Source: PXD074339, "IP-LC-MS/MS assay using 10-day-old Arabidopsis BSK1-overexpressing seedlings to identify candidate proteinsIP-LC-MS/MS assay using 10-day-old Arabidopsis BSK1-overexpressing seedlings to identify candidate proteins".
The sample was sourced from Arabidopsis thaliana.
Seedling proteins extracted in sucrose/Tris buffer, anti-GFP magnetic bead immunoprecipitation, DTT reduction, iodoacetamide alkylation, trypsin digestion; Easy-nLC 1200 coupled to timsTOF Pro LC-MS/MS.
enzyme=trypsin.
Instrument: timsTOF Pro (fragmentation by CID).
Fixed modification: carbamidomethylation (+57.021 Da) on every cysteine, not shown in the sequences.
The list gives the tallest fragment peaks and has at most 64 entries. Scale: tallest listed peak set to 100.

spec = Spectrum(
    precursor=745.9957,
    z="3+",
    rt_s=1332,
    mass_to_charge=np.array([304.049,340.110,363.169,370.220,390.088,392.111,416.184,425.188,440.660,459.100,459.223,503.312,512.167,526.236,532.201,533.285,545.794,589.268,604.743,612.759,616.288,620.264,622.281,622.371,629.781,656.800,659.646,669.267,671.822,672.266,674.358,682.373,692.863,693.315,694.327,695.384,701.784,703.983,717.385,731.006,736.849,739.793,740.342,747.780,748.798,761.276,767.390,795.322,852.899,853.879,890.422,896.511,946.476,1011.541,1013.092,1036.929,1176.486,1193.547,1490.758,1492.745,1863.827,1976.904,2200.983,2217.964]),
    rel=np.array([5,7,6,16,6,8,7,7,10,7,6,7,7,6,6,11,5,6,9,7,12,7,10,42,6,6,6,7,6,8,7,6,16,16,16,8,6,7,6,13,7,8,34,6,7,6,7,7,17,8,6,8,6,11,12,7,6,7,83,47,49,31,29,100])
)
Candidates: {"QMICCCNKMDATTPKYSK": "low, 60%", "another sequence or form": "low, 40%"}
Peak labels: 1976.90 = y16, 1036.93 = b17-NH3++